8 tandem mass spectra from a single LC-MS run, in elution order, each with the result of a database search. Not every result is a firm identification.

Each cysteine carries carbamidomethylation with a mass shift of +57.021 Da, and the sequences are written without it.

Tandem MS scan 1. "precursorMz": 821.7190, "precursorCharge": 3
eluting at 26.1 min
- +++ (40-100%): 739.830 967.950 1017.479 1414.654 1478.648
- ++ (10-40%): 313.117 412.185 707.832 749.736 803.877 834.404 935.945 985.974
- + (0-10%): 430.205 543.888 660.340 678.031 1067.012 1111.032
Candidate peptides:
#1 DQSVVAQEKPPM[Oxidation]SSESSSSVPDR, high, 90%
Fragment matches: 660.340 [y6], 834.404 [y8], 1478.648 [y14], 739.830 [y14^2+], 803.877 [y15^2+], 967.950 [y18^2+], 1017.479 [y19^2+], 1067.012 [y20^2+], 1414.654 [y14-64], 707.832 [y14-64^2+], 935.945 [y18-64^2+], 313.117 [b3-18], 412.185 [b4-18]

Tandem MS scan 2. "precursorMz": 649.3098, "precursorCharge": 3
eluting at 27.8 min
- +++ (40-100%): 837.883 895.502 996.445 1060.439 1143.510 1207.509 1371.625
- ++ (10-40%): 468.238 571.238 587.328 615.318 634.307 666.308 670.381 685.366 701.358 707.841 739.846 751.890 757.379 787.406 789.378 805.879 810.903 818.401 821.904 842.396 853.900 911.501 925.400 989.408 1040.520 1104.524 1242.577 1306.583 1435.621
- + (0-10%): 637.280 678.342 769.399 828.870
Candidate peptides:
#1 [Gln->pyro-Glu]-QKEVFAM[Oxidation]RDPTQEDPR, high, 90%
Fragment matches: 842.396 [y7], 666.308 [y11^2+], 739.846 [y12^2+], 789.378 [y13^2+], 853.900 [y14^2+], 615.318 [b5], 1104.524 [b9], 837.883 [b14^2+], 1242.577 [y10-18], 634.307 [y11-64^2+], 707.841 [y12-64^2+], 757.379 [y13-64^2+], 821.904 [y14-64^2+], 1040.520 [b9-64], 828.870 [b14-18^2+], 571.238 [internal-PTQED]

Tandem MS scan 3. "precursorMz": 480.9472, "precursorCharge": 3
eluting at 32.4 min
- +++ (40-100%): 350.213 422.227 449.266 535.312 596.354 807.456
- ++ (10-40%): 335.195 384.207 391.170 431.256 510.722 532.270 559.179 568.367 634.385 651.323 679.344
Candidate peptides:
#1 IVHVFPNVISTSK, very high, 99%
Fragment matches: 335.195 [y3], 422.227 [y4], 535.312 [y5], 634.385 [y6], 596.354 [b5], 807.456 [b7], 568.367 [a5], 384.207 [internal-HVF]

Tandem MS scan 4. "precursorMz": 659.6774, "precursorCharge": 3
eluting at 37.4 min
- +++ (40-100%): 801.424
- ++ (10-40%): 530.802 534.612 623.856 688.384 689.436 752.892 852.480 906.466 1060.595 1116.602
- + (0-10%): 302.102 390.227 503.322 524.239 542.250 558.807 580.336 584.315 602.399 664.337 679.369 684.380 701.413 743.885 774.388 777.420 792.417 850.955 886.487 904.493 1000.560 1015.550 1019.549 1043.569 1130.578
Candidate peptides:
#1 EFVPEESVPYVGEALRR, high, 90%
Fragment matches: 701.413 [y6], 1060.595 [y9], 530.802 [y9^2+], 580.336 [y10^2+], 623.856 [y11^2+], 688.384 [y12^2+], 752.892 [y13^2+], 801.424 [y14^2+], 850.955 [y15^2+], 684.380 [y6-17], 1043.569 [y9-17], 679.369 [y12-18^2+], 743.885 [y13-18^2+], 792.417 [y14-18^2+], 542.250 [internal-PEESV]
Likely co-fragmented peptide: TVPLEIMVTGEK/2 at m/z 658.86, with 664.337 [y6], 777.420 [y7], 906.466 [y8], 1019.549 [y9], 1116.602 [y10]

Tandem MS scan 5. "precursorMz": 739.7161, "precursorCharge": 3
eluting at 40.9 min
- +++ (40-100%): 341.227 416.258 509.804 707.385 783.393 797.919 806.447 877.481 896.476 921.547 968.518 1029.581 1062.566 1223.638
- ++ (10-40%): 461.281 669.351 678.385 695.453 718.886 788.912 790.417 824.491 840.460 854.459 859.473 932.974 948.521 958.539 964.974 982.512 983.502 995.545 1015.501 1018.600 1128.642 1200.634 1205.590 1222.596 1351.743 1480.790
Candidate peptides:
#1 TEQPLDVLVCNAAVYQPTAK, high, 90%
Fragment matches: 806.447 [y7], 877.481 [y8], 948.521 [y9], 1062.566 [y10], 1222.596 [y11], 783.393 [b7], 896.476 [b8], 995.545 [b9], 859.473 [y8-18]

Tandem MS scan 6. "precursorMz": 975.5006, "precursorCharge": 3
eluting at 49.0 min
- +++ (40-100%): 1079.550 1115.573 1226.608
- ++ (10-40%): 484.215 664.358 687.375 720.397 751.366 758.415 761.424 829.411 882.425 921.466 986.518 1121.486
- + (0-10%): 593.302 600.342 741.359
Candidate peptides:
#1 SAGIQSDVAASALVGASNVFGTAVASSLMDK, low, 60%
Fragment matches: 593.302 [y5], 751.366 [y7], 921.466 [y9], 1079.550 [y11], 1226.608 [y12], 829.411 [b9], 882.425 [b10-18]

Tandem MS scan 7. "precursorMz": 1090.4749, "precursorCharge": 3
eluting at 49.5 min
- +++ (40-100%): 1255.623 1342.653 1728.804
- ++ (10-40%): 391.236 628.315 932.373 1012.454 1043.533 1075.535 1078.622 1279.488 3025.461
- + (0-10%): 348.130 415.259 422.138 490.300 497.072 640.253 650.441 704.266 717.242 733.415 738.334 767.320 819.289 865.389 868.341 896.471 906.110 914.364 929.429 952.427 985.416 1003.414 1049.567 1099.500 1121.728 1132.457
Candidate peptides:
#1 M[Oxidation]TYYEDLAEM[Oxidation]YVGDDVSPDFYGWVFPK, very high, 99%
Fragment matches: 391.236 [y3], 490.300 [y4], 733.415 [y6], 896.471 [y7], 1043.533 [y8], 1255.623 [y10], 628.315 [y10^2+], 1342.653 [y11], 1728.804 [y15], 704.266 [b5], 819.289 [b6], 932.373 [b7], 1003.414 [b8], 1132.457 [b9], 1279.488 [b10], 914.364 [b7-18]

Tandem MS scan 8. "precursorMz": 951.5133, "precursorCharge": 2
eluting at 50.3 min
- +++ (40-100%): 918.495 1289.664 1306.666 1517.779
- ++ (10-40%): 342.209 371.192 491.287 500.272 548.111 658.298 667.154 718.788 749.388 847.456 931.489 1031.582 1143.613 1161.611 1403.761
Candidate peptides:
#1 SLALDIEELADQLSLGSK, high, 90%
Fragment matches: 491.287 [y5], 847.456 [y8], 918.495 [y9], 1031.582 [y10], 1289.664 [y12], 1517.779 [y14], 500.272 [b5]

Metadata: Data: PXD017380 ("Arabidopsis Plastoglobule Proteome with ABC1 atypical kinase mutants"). Sample source (organism): Arabidopsis thaliana. Recorded for this sample: strain: Col-0; time: 2.5 weeks growth; medium: soil, 16 hour photoperiod. Peptides were generated by digestion with trypsin. The data come from Q Exactive.